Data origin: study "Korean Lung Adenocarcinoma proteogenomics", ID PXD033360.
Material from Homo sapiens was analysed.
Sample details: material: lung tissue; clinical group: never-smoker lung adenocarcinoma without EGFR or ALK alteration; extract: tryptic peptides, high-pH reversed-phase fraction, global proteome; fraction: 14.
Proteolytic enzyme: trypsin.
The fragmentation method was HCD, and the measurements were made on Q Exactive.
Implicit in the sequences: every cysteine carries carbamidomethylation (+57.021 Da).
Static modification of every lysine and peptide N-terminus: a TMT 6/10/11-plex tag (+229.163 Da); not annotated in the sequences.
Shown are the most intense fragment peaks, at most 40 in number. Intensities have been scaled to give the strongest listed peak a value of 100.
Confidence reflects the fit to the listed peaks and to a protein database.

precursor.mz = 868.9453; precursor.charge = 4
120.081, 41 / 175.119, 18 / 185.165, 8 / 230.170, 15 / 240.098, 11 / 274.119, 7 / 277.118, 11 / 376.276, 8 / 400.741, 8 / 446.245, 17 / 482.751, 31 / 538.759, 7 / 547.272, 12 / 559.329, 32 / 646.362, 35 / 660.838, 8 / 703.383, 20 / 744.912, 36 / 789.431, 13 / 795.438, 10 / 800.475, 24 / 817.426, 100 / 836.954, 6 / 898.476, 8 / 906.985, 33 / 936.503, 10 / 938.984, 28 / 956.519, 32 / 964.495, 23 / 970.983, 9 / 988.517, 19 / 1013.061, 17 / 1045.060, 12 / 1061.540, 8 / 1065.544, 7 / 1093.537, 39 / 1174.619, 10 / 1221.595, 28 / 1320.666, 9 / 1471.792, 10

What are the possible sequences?
SELSGNFEQVIVGM[Oxidation]M[Oxidation]TPTVLYDVQELRR
Reliability: high, 99%

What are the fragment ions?
120.08 is immonium F; 175.12 is y1; 230.17 is whole tag; 277.12 is FE internal; 400.74 is y6(2+); 446.25 is b2; 559.33 is b3; 646.36 is b4; 703.38 is b5; 744.91 is y12(2+); 789.43 is a6; 795.44 is y13(2+); 800.48 is y6; 817.43 is b6; 898.48 is y7-NH3; 936.50 is a7; 938.98 is y16-CH4SO(2+); 964.50 is b7; 970.98 is y16(2+); 1061.54 is y8-NH3; 1065.54 is a8; 1093.54 is b8; 1174.62 is y9-NH3; 1221.60 is b9; 1320.67 is b10; 1471.79 is y12-NH3

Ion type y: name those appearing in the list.
y1, y6, y12, y13 and y16.

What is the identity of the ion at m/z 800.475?
m/z 800.475 corresponds to y6, i.e. the last 6 residues (VQELRR), charge 1+.

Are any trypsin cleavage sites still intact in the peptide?
Number missed: 1, directly after R27.